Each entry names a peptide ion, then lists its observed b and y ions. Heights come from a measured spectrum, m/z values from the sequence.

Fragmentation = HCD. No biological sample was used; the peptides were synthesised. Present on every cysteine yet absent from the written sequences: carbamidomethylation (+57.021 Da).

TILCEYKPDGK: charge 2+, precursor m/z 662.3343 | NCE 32
147.113 5 (y(1))
204.134 43 (y(2))
215.139 100 (b(2))
319.161 6 (y(3))
328.223 14 (b(3))
416.214 74 (y(4))
488.254 4 (b(4))
498.726 32 (y(8)^2)
544.309 24 (y(5))
555.268 58 (y(9)^2)
611.810 4 (y(10)^2)
617.296 5 (b(5))
707.372 28 (y(6))
780.360 2 (b(6))
836.415 34 (y(7))
996.445 59 (y(8))
1109.530 68 (y(9))
1120.534 7 (b(9))

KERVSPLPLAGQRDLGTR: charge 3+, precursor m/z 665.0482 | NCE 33
175.119 100 (y(1))
349.203 12 (b(6)^2)
405.745 25 (b(7)^2)
414.246 12 (b(3))
446.272 100 (y(4))
454.272 25 (b(8)^2)
697.399 25 (b(6))
740.915 25 (y(14)^2)
774.436 88 (b(14)^2)
790.449 38 (y(15)^2)
810.483 38 (b(7))

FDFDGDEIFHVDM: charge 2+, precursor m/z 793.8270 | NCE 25
150.058 6 (y(1))
263.103 100 (b(2))
265.085 16 (y(2))
364.154 6 (y(3))
410.171 15 (b(3))
501.213 26 (y(4))
525.198 28 (b(4))
582.219 3 (b(5))
612.254 7 (b(10)^2)
648.281 40 (y(5))
661.788 5 (b(11)^2)
662.779 44 (y(11)^2)
697.246 11 (b(6))
719.302 17 (b(12)^2)
720.293 3 (y(12)^2)
761.365 22 (y(6))
826.289 8 (b(7))
890.408 22 (y(7))
939.373 8 (b(8))
1005.435 14 (y(8))
1062.456 59 (y(9))
1086.442 3 (b(9))
1177.483 58 (y(10))
1223.500 6 (b(10))
1322.569 6 (b(11))
1324.551 46 (y(11))
1439.578 14 (y(12))

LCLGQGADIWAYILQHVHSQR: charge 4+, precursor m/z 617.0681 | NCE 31
175.119 6 (y(1))
274.122 31 (b(2))
303.178 3 (y(2))
382.202 10 (y(6)^2)
387.206 9 (b(3))
390.210 16 (y(3))
427.567 2 (y(10)^3)
444.228 3 (b(4))
446.231 7 (y(7)^2)
451.246 1 (y(11)^3)
502.773 36 (y(8)^2)
513.272 4 (y(12)^3)
527.268 32 (y(4))
559.315 36 (y(9)^2)
572.286 9 (b(5))
626.337 17 (y(5))
629.308 7 (b(6))
640.847 82 (y(10)^2)
676.365 100 (y(11)^2)
700.345 4 (b(7))
763.396 28 (y(6))
769.405 73 (y(12)^2)
815.372 38 (b(8))
825.947 7 (y(13)^2)
883.460 12 (y(14)^2)
891.454 18 (y(7))
918.979 3 (y(15)^2)
928.456 18 (b(9))
947.490 13 (y(16)^2)
1004.538 17 (y(8))
1011.519 3 (y(17)^2)
1040.030 4 (y(18)^2)
1114.535 1 (b(10))
1117.623 5 (y(9))
1185.572 2 (b(11))
1280.686 3 (y(10))
1351.723 2 (y(11))

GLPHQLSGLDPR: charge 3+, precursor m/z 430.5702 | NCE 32
171.113 6 (b(2))
175.119 8 (y(1))
272.172 100 (y(2))
387.199 1 (y(3))
533.283 1 (b(5))
557.304 3 (y(5))
644.336 3 (y(6))
757.420 2 (y(7))
885.479 3 (y(8))

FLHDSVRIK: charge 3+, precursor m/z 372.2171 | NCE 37
147.113 20 (y(1))
260.197 8 (y(2))
301.703 5 (y(5)^2)
398.219 5 (b(3))
416.298 15 (y(3))
427.746 38 (y(7)^2)
515.366 12 (y(4))
602.398 70 (y(5))
717.425 100 (y(6))

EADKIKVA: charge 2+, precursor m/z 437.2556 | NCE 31
189.123 100 (y(2))
201.087 24 (b(2))
279.702 21 (y(5)^2)
317.218 62 (y(3))
337.216 26 (y(6)^2)
343.198 19 (b(6)^2)
372.734 31 (y(7)^2)
392.732 60 (b(7)^2)
430.302 31 (y(4))
444.209 24 (b(4))
557.293 62 (b(5))
558.397 19 (y(5))
673.424 48 (y(6))
685.388 29 (b(6))
744.461 19 (y(7))
784.456 12 (b(7))

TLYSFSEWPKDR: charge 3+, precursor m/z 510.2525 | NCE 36
175.119 30 (y(1))
215.139 24 (b(2))
258.150 4 (y(4)^2)
290.146 6 (y(2))
351.190 7 (y(5)^2)
415.711 2 (y(6)^2)
418.241 7 (y(3))
459.227 12 (y(7)^2)
515.294 100 (y(4))
532.762 10 (y(8)^2)
576.278 11 (y(9)^2)
657.809 4 (y(10)^2)
701.373 58 (y(5))
830.416 23 (y(6))
917.448 53 (y(7))
1064.516 21 (y(8))
1151.548 15 (y(9))

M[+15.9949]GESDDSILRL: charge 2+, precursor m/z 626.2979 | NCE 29
132.102 19 (y(1))
205.064 66 (b(2))
288.203 28 (y(2))
334.107 52 (b(3))
401.287 27 (y(3))
421.139 7 (b(4))
514.371 11 (y(4))
536.166 6 (b(5))
560.751 14 (b(10)^2)
601.403 37 (y(5))
651.193 4 (b(6))
716.430 36 (y(6))
831.457 33 (y(7))
918.489 100 (y(8))
1047.532 22 (y(9))
1104.553 29 (y(10))

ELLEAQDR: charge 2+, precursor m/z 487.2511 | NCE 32
175.119 20 (y(1))
243.134 45 (b(2))
290.146 8 (y(2))
356.218 2 (b(3))
366.188 4 (y(6)^2)
418.204 20 (y(3))
489.242 94 (y(4))
618.284 100 (y(5))
731.368 83 (y(6))
844.452 2 (y(7))

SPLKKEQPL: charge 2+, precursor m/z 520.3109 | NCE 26
185.092 14 (b(2))
229.155 100 (y(2))
298.176 9 (b(3))
357.213 2 (y(3))
406.237 3 (b(7)^2)
426.271 6 (b(4))
428.269 14 (y(7)^2)
454.764 19 (b(8)^2)
476.795 38 (y(8)^2)
554.366 5 (b(5))
614.351 15 (y(5))
683.409 11 (b(6))
742.446 24 (y(6))
811.467 77 (b(7))
855.530 18 (y(7))
952.583 1 (y(8))

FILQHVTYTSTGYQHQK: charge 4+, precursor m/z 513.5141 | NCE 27
147.113 7 (y(1))
261.160 23 (b(2))
275.171 9 (y(2))
320.184 3 (b(5)^2)
352.180 3 (y(5)^2)
380.690 8 (y(6)^2)
412.230 7 (y(3))
420.242 2 (b(7)^2)
431.214 10 (y(7)^2)
474.730 10 (y(8)^2)
517.251 22 (y(13)^3)
525.254 10 (y(9)^2)
540.289 7 (y(4))
559.938 5 (y(14)^3)
592.962 1 (b(15)^3)
597.632 100 (y(15)^3)
606.786 9 (y(10)^2)
635.327 24 (y(16)^3)
657.310 18 (y(11)^2)
703.352 6 (y(5))
706.844 11 (y(12)^2)
760.374 18 (y(6))
775.373 33 (y(13)^2)
839.403 2 (y(14)^2)
861.421 9 (y(7))
948.453 8 (y(8))
1049.501 4 (y(9))
1313.612 2 (y(11))